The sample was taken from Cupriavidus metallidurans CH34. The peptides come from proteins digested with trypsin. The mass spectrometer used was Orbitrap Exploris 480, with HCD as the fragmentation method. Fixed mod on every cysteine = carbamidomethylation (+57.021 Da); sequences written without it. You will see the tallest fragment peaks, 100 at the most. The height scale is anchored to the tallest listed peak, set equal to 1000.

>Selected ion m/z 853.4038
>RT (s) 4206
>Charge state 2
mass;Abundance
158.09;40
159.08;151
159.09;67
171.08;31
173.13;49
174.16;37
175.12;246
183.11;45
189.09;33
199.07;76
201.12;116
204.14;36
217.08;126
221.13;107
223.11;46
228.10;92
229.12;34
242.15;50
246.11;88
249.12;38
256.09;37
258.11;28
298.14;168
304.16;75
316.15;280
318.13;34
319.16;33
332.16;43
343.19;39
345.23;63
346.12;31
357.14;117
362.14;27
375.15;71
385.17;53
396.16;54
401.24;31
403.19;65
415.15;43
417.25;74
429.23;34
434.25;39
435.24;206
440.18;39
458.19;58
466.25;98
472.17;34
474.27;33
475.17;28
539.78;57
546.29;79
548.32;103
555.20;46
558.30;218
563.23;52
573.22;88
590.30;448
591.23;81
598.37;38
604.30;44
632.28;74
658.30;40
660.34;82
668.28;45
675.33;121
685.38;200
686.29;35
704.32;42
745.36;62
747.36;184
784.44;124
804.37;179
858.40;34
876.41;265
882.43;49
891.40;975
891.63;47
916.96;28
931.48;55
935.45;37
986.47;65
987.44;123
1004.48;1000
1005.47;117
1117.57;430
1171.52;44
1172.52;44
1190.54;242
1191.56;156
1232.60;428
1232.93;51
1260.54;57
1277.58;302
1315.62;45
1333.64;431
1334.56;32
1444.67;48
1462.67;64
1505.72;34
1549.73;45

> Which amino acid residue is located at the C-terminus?
The residue is arginine (R).

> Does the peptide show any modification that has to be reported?
No.

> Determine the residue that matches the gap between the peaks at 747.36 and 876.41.
Peak-to-peak difference 129.05; matches glutamate (E), residue mass 129.04.

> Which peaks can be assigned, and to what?
175.12 = y1 +R, 345.23 = y3 +AV, 474.27 = y4 +E, 660.34 = y6 +GE, 747.36 = y7 +S, 876.41 = y8 +E, 1190.54 = y10 +WQ, 1277.58 = y11 +S, 201.12 = b2 +LS, 316.15 = b3 +D, 429.23 = b4 +L, 158.09 = y1-NH3, 858.40 = y8-H2O, 987.44 = y9-NH3, 1172.52 = y10-H2O, 1260.54 = y11-NH3, 183.11 = b2-H2O, 298.14 = b3-H2O, 173.13 = a2, 159.09 = imm W

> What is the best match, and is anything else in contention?
LSDLSWQESGEEAVR
ID confidence: 0.99
Runners-up: none close